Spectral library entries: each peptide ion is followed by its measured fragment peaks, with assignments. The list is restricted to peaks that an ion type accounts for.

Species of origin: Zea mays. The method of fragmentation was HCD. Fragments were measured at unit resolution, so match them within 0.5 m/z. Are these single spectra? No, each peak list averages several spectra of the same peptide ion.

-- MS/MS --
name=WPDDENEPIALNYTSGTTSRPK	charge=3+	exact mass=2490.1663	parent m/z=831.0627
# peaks
136.0, 36 <Y immonium>
159.1, 31 <W immonium>
244.2, 15 <y2>
382.2, 10 <y3-H2O or b3-NH3>
487.4, 11 <y4>
492.4, 25 <b8++>
549.5, 14 <y10++>
588.4, 16 <y5>
606.6, 10 <y11++>
663.2, 10 <y12++>
689.5, 17 <y6>
698.6, 11 <y13++ or y19+++>
746.5, 50 <y7>
747.5, 15 <y7 iso1>
757.4, 11 <b6>
769.1, 12 <y21+++>
779.6, 11 <b13++>
803.7, 38 <y15++>
833.6, 100 <y8>
834.5, 31 <y8 iso1>
868.4, 14 <b7-H2O or y16++>
869.4, 18 <b7-NH3>
886.4, 69 <b7>
887.4, 26 <b7 iso1>
934.6, 94 <y9>
935.6, 34 <y9 iso1>
1079.5, 12 <b9-NH3>
1096.5, 33 <b9>
1097.6, 56 <y10>
1098.6, 23 <y10 iso1>
1104.8, 10 <y20++>
1153.3, 19 <y21++>
1167.6, 35 <b10>
1168.6, 19 <b10 iso1>
1194.6, 13 <y11-NH3>
1211.7, 48 <y11>
1212.7, 26 <y11 iso1>
1324.8, 19 <y12>
1395.7, 25 <y13>
1396.8, 13 <y13 iso1>
Confidence in the match: 99%

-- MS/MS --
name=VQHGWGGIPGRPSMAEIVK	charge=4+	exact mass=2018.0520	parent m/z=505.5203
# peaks
130.1, 23 <y1-NH3>
147.1, 22 <y1>
159.1, 13 <W immonium>
246.2, 12 <y2>
333.2, 9 <b6++>
359.4, 6 <y3>
389.4, 7 <y7++>
395.7, 24 <y11+++>
470.4, 12 <y4-H2O>
488.4, 10 <y4>
495.3, 9 <b10++>
544.5, 11 <y10++>
559.5, 14 <y5>
560.4, 7 <y5 iso1>
593.1, 100 <y11++>
608.4, 9 <b5>
694.4, 7 <a7>
722.4, 44 <b7>
723.4, 13 <b7 iso1>
799.6, 10 <y15++>
Confidence in the match: 99%